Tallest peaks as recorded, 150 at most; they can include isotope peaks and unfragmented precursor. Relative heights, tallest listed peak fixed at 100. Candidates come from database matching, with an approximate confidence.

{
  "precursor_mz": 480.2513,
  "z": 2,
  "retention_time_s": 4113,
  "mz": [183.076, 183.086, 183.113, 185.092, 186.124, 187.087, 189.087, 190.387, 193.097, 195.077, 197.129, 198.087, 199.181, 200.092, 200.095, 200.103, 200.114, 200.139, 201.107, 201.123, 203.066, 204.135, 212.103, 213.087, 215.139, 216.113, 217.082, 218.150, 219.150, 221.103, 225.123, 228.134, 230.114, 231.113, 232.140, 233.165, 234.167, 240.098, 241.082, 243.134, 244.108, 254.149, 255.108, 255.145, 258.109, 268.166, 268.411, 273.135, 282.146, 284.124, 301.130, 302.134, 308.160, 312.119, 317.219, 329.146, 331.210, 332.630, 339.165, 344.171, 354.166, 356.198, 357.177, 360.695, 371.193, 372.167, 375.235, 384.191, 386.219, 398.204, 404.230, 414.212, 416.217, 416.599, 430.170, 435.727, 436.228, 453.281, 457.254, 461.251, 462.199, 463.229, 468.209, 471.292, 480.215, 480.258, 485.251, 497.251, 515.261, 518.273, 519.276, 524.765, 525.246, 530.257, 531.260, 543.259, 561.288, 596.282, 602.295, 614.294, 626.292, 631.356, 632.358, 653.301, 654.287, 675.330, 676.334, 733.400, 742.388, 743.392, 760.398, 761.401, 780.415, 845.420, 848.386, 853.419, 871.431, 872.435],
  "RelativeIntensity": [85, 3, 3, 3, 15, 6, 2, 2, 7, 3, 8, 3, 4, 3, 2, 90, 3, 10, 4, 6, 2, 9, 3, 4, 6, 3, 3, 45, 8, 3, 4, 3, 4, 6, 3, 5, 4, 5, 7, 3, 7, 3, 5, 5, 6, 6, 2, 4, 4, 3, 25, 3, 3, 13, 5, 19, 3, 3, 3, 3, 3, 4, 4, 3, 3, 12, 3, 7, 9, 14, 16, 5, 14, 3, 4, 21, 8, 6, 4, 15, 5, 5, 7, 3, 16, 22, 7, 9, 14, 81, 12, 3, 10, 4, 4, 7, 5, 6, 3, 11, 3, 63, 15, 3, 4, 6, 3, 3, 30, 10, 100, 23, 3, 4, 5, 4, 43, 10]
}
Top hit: AQELGGWAK
Confidence: 99%
Modified residues: none
Elemental formula: C43H66N12O13
Calculated mass: 958.4872 Da
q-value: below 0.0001
Source protein: Heterodisulfide reductase, subunit A/hydrogenase, delta subunit, putative (CT0867, Q8KE25)
Residues: 173-181
Taxon: Chlorobaculum tepidum
Observed mass: 958.488 Da
Labelled peaks:
760.398  y7
200.103  b2
183.076  b2-NH3
518.273  y5
631.356  y6
218.150  y2
871.431  y8-NH3
742.388  y7-H2O
301.130  internal GGW
761.401  y7 isotope
435.727  y8-H2O 2+
329.146  b3
404.230  y3
461.251  y4
632.358  y6 isotope
312.119  b3-NH3
372.167  internal GGWA
519.276  y5 isotope
200.139  y2-H2O
872.435  y8-NH3 isotope
743.392  y7-H2O isotope
386.219  y3-H2O
436.228  y8-H2O 2+ isotope
244.108  internal GW
215.139  internal EL-CO
201.123  y2-NH3
258.109  internal QE
414.212  internal LGGW
240.098  internal QE-H2O
230.114  internal QE-CO
357.177  internal ELGG
201.107  b2 isotope
225.123  internal EL-H2O
216.113  internal GW-CO
243.134  internal EL
371.193  internal QEL
228.134  internal LGG
302.134  internal GGW isotope

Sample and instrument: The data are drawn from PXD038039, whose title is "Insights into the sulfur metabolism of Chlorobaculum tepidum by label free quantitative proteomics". Derived from Chlorobaculum tepidum TLS. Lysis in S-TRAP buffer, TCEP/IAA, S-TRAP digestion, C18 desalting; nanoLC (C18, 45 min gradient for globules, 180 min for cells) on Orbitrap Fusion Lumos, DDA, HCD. The sample: material: whole cell lysate; time: 20 hours post incubation. Enzyme: trypsin. Method used for fragmentation: HCD.